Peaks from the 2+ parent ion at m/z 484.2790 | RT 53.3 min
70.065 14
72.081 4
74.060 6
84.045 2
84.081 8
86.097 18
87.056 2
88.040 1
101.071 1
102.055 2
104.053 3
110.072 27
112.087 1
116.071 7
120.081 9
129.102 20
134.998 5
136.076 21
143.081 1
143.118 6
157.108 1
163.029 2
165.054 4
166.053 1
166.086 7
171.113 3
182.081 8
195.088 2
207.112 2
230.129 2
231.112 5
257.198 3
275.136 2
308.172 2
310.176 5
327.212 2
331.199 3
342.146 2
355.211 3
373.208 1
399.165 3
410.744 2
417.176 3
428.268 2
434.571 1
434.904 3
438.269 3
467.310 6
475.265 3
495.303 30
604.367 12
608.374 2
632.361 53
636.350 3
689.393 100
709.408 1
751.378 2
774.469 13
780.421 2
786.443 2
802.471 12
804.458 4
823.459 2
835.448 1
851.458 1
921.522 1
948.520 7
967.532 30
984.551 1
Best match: RVAPAHGLF, 0.98
Modifications: none | Elemental formula: C45H70N14O10 | Calculated monoisotopic mass: 966.5399 Da | Error: +3.6 ppm | Explained intensity: 62% | Bonds covered: 5 of 8 | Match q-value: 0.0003 | Protein: tRNA pseudouridine synthase-like 1 (PUSL1, Q8N0Z8) | Protein positions: 270-278 | Protein's organism: Homo sapiens | Measured neutral mass: 966.543 Da
Matched peaks:
immonium P 70.065
immonium V 72.081
immonium L/I 86.097
immonium H 110.072
immonium R-NH3 112.087
immonium F 120.081
internal VA-CO 143.118
y1 166.086
internal VA 171.113
internal HG 195.088
b6-NH3 2+ 308.172
b3 327.212
a5 467.310
precursor-H2O 2+ 475.265
b5 495.303
a6 604.367
b6 632.361
b7 689.393
a8 774.469
b8 802.471

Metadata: Organism: Homo sapiens. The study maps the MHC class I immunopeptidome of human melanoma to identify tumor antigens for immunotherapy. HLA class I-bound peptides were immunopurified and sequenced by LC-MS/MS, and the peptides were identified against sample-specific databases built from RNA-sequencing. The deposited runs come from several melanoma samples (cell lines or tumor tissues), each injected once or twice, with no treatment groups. Sample details: extract: MHC class I immunoprecipitated peptides. Which protease was used? None; the peptides were measured undigested. Acquired on orbitrap.